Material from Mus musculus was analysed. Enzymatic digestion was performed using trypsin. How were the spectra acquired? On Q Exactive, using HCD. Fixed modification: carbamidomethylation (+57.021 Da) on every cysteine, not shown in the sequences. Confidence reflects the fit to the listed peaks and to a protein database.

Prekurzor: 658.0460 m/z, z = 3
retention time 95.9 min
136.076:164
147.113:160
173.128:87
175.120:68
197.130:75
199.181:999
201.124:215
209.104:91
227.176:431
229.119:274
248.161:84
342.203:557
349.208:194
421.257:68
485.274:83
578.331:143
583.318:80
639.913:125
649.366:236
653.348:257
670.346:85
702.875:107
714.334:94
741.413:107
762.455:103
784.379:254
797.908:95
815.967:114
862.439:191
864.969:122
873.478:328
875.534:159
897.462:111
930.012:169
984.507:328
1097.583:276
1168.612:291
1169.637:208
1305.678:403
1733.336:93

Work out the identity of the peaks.
147.113	y1 +K
248.161	y2 +T
349.208	y3 +T
583.318	y5 +AY
670.346	y6 +S
784.379	y7 +N
897.462	y8 +I
984.507	y9 +S
1097.583	y10 +I
1168.612	y11 +A
1305.678	y12 +H
653.348	y12(2+)
702.875	y13(2+) +V
815.967	y15(2+) +LL
873.478	y16(2+) +D
930.012	y17(2+) +L
227.176	b2 +IL
342.203	b3 +D
875.534	b8
864.969	y16-NH3(2+)
199.181	a2
173.128	IS-CO internal
201.124	IS internal
209.104	HA internal
229.119	LD internal
421.257	LVHA internal
136.076	immonium Y

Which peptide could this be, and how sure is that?
ILDLLVHAISINSAYTTK
Match probability: 0.99

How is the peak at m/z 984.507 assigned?
m/z 984.507 is due to y9, that is, the last 9 residues (SINSAYTTK), charge 1+.

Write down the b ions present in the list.
b2, b3 and b8.

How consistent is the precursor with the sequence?
The calculated m/z equals 658.0420; accordingly, the error equals +6.1 ppm.